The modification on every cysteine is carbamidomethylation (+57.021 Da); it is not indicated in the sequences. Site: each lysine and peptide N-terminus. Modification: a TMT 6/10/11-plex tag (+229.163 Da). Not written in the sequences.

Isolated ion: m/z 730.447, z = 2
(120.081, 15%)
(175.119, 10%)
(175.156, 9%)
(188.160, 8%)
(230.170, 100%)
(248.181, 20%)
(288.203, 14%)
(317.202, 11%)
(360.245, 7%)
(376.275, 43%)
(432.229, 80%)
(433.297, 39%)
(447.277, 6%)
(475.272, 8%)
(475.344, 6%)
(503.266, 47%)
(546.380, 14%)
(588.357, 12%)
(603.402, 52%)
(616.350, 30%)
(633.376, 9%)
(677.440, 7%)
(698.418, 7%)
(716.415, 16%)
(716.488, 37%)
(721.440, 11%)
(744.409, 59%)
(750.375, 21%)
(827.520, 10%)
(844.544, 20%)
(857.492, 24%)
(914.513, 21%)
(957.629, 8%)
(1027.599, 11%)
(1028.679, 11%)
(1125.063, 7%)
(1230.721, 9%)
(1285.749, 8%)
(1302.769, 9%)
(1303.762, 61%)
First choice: SDALQLGLGK
Conf.: high
Other possibilities: none close
Mods: only the fixed ones; Chemical formula: C59[13C]8H116N14[15N]2O19; Backbone bonds with an ion: 9 of 9
Annotation:
- y1, 376.28
- y2, 433.30
- y3, 546.38
- y4, 603.40
- y5, 716.49
- y6, 844.54
- y7, 957.63
- b1, 317.20
- b2, 432.23
- b3, 503.27
- b4, 616.35
- b5, 744.41
- b6, 857.49
- b7, 914.51
- b8, 1027.60
- y6-NH3, 827.52
- a3, 475.27
- a4, 588.36
- a5, 716.42
- p-H2O 2+, 721.44
- whole tag, 230.17

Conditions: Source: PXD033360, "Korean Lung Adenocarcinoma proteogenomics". Taxon: Homo sapiens. Recorded for this sample: material: lung tissue; clinical group: never-smoker lung adenocarcinoma without EGFR or ALK alteration; extract: tryptic peptides, high-pH reversed-phase fraction, global proteome; fraction: 11. Protease for the digest: trypsin. The spectra come from Q Exactive, and fragmentation was by HCD.